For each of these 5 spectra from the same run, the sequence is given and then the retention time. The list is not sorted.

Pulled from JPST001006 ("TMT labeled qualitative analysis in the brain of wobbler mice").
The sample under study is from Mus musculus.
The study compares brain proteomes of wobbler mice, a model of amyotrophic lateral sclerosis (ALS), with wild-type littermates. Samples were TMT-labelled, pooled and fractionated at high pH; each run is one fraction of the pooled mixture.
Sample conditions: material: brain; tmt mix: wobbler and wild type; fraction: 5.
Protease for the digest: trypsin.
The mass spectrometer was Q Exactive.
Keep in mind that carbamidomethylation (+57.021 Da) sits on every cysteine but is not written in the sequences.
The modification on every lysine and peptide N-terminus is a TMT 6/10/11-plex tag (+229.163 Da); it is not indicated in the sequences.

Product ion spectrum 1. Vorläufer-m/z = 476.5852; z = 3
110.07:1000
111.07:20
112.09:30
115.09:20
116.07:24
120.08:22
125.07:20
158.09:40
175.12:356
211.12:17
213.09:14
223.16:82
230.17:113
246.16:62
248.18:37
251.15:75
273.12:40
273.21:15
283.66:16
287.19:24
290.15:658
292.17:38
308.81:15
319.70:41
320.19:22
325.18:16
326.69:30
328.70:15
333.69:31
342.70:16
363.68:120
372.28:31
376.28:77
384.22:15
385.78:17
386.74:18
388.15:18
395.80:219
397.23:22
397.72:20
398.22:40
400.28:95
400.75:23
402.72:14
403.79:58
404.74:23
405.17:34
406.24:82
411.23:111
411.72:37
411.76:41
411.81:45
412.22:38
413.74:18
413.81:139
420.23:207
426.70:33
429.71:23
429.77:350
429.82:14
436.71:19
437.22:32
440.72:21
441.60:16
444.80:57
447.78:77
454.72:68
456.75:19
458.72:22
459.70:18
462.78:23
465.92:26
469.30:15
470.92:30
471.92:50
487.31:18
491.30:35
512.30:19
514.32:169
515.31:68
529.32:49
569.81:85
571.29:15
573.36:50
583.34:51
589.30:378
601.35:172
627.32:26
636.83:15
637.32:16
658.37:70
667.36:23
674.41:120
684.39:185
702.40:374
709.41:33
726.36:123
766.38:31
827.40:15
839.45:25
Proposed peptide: GLNSTHIADDR
ID confidence: 99%
Identified fragments: 110.07 is Imm-H | 290.15 is y2 | 589.30 is y5 | 702.40 is b5 | 175.12 is y1 | 420.23 is b6²⁺ | 684.39 is b5-H2O | 601.35 is b4 | 514.32 is b3 | 726.36 is y6 | 363.68 is y6²⁺ | 674.41 is a5 | 230.17 is tag ion | 411.23 is b6-H2O²⁺ | 400.28 is b2 | 569.81 is b9²⁺ | 223.16 is int. HI-CO | 251.15 is int. HI | 583.34 is b4-H2O | 573.36 is a4 | 158.09 is y1-NH3 | 273.12 is y2-NH3 | 411.72 is b6-NH3²⁺ | 405.17 is y3 | 437.22 is int. HIAD | 372.28 is a2 | 112.09 is Imm-R-NH3 | 627.32 is b10²⁺ | 839.45 is b6 | 287.19 is b1 | 512.30 is b8²⁺ | 388.15 is y3-NH3 | 827.40 is y7 | 571.29 is y10²⁺
Elution time: 19.1 minutes

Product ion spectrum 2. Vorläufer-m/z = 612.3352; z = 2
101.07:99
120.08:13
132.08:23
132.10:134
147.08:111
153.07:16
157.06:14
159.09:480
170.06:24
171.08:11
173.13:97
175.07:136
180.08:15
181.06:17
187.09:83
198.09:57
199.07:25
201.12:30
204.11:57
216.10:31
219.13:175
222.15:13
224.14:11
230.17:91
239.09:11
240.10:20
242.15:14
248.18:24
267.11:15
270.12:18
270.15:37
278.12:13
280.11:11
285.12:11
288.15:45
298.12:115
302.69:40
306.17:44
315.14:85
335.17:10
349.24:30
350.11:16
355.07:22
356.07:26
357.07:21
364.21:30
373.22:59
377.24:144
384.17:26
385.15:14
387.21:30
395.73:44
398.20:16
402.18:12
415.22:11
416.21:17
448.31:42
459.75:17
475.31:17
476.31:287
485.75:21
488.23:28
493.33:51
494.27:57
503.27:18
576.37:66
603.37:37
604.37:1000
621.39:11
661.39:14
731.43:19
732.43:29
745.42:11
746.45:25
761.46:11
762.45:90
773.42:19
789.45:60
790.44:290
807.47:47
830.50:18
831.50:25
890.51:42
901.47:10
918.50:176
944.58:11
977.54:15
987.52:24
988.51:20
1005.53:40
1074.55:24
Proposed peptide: FVQWQSSI
ID confidence: 99%
Identified fragments: 604.37 is b3 | 159.09 is Imm-W | 790.44 is b4 | 476.31 is b2 | 918.50 is b5 | 219.13 is y2 | 377.24 is b1 | 175.07 is int. SS | 132.10 is y1 | 147.08 is int. SS-CO | 101.07 is Imm-Q | 230.17 is tag ion | 762.45 is a4 | 315.14 is int. QW | 576.37 is a3 | 198.09 is int. QS-H2O | 288.15 is y3-H2O | 306.17 is y3 | 448.31 is a2 | 890.51 is a5 | 1005.53 is b6 | 216.10 is int. QS | 349.24 is a1 | 201.12 is y2-H2O | 384.17 is int. WQS-H2O | 987.52 is b6-H2O | 1074.55 is b7-H2O | 988.51 is b6-NH3 | 773.42 is b4-NH3 | 416.21 is y4-H2O | 977.54 is a6 | 157.06 is int. SS-H2O | 120.08 is Imm-F | 402.18 is int. WQS | 901.47 is b5-NH3
Elution time: 47.5 minutes

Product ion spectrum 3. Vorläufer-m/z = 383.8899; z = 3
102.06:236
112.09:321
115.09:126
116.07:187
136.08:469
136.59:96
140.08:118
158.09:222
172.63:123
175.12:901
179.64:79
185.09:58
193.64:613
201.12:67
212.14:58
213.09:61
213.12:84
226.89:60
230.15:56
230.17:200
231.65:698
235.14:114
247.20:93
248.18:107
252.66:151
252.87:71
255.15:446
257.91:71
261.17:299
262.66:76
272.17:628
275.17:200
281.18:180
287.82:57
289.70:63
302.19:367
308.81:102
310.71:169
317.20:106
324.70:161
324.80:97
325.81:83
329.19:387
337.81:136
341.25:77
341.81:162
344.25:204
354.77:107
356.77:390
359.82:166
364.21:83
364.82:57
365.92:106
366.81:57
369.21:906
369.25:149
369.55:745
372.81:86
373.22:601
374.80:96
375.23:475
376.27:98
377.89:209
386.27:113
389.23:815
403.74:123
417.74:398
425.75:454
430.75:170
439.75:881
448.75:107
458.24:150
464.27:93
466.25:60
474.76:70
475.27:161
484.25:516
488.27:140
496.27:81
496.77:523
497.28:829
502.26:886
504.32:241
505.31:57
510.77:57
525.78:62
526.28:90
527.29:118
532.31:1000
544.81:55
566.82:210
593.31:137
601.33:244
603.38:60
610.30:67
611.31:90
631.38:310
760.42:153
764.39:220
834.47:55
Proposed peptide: RYVETPR
ID confidence: 99%
Identified fragments: 532.31 is b2-NH3 | 175.12 is y1 | 502.26 is y4 | 439.75 is b5²⁺ | 389.23 is b4²⁺ | 272.17 is y2 | 193.64 is b1²⁺ | 373.22 is y3 | 484.25 is y4-H2O | 136.08 is Imm-Y | 255.15 is y2-NH3 | 112.09 is Imm-R-NH3 | 631.38 is b3-NH3 | 601.33 is y5 | 102.06 is Imm-E | 158.09 is y1-NH3 | 764.39 is y6 | 377.89 is p-H2O³⁺ | 230.17 is tag ion | 275.17 is b2²⁺ | 430.75 is b5-H2O²⁺ | 324.70 is b3²⁺ | 760.42 is b4-NH3 | 386.27 is b1 | 136.59 is y2²⁺
Elution time: 15.2 minutes

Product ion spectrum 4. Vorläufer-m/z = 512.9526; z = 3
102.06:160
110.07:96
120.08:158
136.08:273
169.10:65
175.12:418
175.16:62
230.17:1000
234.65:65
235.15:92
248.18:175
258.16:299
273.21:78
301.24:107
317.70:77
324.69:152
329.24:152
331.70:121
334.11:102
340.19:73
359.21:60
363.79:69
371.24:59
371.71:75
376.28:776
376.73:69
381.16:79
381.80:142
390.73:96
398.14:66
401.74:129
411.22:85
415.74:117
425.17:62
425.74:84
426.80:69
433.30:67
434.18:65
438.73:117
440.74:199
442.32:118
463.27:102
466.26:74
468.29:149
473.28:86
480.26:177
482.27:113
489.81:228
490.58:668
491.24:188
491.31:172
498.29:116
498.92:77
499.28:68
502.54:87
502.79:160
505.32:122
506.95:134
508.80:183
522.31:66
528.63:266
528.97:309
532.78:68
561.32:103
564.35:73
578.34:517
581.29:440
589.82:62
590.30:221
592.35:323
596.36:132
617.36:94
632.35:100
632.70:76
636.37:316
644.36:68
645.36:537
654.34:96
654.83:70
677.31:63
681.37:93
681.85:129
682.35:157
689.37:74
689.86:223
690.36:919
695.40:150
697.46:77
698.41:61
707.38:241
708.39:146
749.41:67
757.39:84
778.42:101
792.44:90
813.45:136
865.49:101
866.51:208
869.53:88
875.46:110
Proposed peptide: ERFPAESDK
ID confidence: 99%
Identified fragments: 230.17 is tag ion | 376.28 is y1 | 645.36 is b3-NH3 | 578.34 is y3 | 581.29 is b8²⁺ | 258.16 is b2²⁺ | 707.38 is y4 | 480.26 is b6²⁺ | 491.31 is y2 | 102.06 is Imm-E | 120.08 is Imm-F | 813.45 is b5-NH3 | 506.95 is p-H2O³⁺ | 331.70 is b3²⁺ | 415.74 is b5²⁺ | 498.29 is b2-NH3 | 875.46 is y6 | 561.32 is y3-NH3 | 778.42 is y5 | 371.71 is b4-NH3²⁺ | 689.37 is y4-H2O | 589.82 is y8²⁺ | 359.21 is b1
Elution time: 21.7 minutes

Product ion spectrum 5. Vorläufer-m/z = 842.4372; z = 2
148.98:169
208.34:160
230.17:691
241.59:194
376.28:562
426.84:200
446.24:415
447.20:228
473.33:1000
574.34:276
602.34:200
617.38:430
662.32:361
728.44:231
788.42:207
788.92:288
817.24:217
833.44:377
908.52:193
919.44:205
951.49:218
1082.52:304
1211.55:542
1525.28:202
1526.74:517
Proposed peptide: TDGVMGEYEPK
ID confidence: 99%
Identified fragments: 473.33 is y2 | 230.17 is tag ion | 376.28 is y1 | 1211.55 is b9 | 446.24 is b2 | 833.44 is p-H2O²⁺ | 574.34 is a4 | 951.49 is y6 | 919.44 is b7 | 602.34 is b4
Elution time: 31.6 minutes